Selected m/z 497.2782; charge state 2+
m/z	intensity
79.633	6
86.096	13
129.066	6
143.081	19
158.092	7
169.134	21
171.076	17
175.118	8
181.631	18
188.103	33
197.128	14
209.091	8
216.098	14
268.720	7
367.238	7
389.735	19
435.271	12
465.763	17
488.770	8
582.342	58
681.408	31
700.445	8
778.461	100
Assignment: NTPVFFIR
Estimated confidence: 99%
Mods: none | Measured neutral mass: 992.542 Da | Residues whose order the peaks leave open: N1-T2, F6-I7
Assigned peaks:
- 86.096: immonium L/I
- 158.092: y1-NH3
- 169.134: internal PV-CO
- 175.118: y1
- 188.103: a2
- 197.128: internal PV
- 216.098: b2
- 389.735: y6++
- 435.271: y3
- 488.770: prec-NH3++
- 582.342: y4
- 681.408: y5
- 778.461: y6

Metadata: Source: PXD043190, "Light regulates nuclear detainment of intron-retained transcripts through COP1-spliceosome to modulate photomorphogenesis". Sample organism: Arabidopsis thaliana. Sample conditions: genotype: DCS2 overexpression (YFP tag); treatment: immunoprecipitation bait DCS2 (YFP tag). Cleavage enzyme: trypsin. How were the spectra acquired? On Orbitrap Fusion, using HCD.